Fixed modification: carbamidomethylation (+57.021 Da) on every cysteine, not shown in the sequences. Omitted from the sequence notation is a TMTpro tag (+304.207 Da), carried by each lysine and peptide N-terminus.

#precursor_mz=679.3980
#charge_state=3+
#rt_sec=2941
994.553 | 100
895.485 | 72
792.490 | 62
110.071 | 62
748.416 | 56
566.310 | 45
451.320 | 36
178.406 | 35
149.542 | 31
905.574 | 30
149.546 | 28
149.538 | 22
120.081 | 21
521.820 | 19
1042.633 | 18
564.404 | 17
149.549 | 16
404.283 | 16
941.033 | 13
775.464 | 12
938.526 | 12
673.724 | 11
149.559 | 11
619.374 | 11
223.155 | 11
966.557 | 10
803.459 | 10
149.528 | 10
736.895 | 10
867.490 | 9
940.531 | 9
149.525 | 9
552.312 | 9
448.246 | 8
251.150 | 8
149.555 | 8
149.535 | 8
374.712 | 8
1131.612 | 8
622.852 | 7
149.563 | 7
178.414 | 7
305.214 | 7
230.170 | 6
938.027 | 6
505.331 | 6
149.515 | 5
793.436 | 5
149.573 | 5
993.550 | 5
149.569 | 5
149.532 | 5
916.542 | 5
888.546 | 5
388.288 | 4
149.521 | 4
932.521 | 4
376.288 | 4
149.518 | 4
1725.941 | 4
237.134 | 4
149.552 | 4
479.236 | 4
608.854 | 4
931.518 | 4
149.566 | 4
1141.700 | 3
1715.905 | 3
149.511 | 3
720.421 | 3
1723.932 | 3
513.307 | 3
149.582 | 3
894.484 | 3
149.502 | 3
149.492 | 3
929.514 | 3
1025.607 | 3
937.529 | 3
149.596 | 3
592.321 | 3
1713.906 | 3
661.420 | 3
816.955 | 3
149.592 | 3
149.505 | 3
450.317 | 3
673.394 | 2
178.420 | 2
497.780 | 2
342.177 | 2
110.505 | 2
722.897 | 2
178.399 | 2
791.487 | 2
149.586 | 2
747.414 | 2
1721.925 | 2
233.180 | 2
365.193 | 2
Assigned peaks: 110.071 -> immonium H | 120.081 -> immonium F | 223.155 -> int. HI-CO | 237.134 -> int. VH | 251.150 -> int. HI | 305.214 -> cleaved tag | 342.177 -> int. INN | 365.193 -> int. HIN | 376.288 -> a1 | 404.283 -> b1 | 451.320 -> y1 | 479.236 -> int. HINN | 505.331 -> b2 | 513.307 -> y6-NH3++ | 521.820 -> y6++ | 564.404 -> y2 | 566.310 -> b7++ | 619.374 -> b3 | 622.852 -> b8++ | 661.420 -> y3-NH3 | 673.394 -> prec-H2O+++ | 673.724 -> prec-NH3+++ | 720.421 -> a4 | 736.895 -> b10++ | 748.416 -> b4 | 775.464 -> y4-NH3 | 792.490 -> y4 | 793.436 -> b11++ | 816.955 -> y11++ | 867.490 -> a5 | 888.546 -> y5-NH3 | 895.485 -> b5 | 905.574 -> y5 | 966.557 -> a6 | 994.553 -> b6 | 1025.607 -> y6-NH3 | 1042.633 -> y6 | 1131.612 -> b7 | 1141.700 -> y7
Likeliest peptide: VTNEFVHINNLK (secure, 99%)
Mods: only the fixed ones; Calculated monoisotopic mass: 2035.1712 Da; Error: +0.5 ppm; Order not shown by the fragments: none

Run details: Taxonomy: Homo sapiens. Experimental condition: strain: HCT116; material: cell lysate; extract: soluble fraction after 48-58 °C heat gradient; multiplexed treatments: water control, O-acetyl-ADP-ribose, ADP-ribose, nicotinamide, NAD, AMP (1 mM each). The peptides come from proteins digested with trypsin. Instrument: Orbitrap Fusion Lumos (fragmentation by HCD).